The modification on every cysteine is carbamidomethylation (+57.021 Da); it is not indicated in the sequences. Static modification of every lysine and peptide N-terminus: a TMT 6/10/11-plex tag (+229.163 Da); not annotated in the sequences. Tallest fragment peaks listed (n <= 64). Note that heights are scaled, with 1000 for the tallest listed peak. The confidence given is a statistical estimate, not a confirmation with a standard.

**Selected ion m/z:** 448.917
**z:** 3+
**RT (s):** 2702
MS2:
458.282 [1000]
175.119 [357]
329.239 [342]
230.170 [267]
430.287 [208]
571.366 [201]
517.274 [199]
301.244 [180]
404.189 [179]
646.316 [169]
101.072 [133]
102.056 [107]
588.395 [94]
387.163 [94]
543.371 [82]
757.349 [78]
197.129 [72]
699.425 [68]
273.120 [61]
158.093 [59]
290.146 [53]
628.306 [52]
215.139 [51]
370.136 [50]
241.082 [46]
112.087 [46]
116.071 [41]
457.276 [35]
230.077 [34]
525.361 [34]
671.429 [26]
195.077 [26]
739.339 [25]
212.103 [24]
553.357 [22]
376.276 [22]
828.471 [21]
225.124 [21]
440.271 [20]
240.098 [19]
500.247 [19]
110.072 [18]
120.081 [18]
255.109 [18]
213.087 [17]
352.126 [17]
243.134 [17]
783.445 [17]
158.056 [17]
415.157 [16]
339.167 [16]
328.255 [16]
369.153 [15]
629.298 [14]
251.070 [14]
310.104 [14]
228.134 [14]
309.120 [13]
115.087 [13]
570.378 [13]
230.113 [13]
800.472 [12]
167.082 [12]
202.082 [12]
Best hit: VELQELNDR
Assignment confidence: 99%
Modifications: only the fixed ones; Chemical formula: C54[13C]4H98N15[15N]O20; Explained intensity: 84%; Cleavages seen: 8 of 8; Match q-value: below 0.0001; Residues the ladder does not order: none
Identified fragments: 101.072: immonium Q | 102.056: immonium E | 112.087: immonium R-NH3 | 158.093: y1-NH3 | 175.119: y1 | 202.082: int(ND-CO) | 215.139: int(EL-CO) | 225.124: int(EL-H2O) | 228.134: int(LN) | 230.077: int(ND) | 230.170: tag ion | 243.134: int(EL) | 273.120: y2-NH3 | 290.146: y2 | 301.244: a1 | 329.239: b1 | 387.163: y3-NH3 | 404.189: y3 | 430.287: a2 | 440.271: b2-H2O | 458.282: b2 | 500.247: y4-NH3 | 517.274: y4 | 543.371: a3 | 553.357: b3-H2O | 571.366: b3 | 628.306: y5-H2O | 646.316: y5 | 671.429: a4 | 699.425: b4 | 757.349: y6-NH3 | 800.472: a5 | 828.471: b5

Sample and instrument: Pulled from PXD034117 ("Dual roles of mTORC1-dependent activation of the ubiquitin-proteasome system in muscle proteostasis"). Sampled organism(s): Mus musculus. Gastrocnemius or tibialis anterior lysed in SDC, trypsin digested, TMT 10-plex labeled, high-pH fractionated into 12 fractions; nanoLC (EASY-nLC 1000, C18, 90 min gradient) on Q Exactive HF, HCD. Recorded for this sample: material: skeletal muscle. The sample was digested using trypsin. Mass spectrometer used: Q Exactive HF.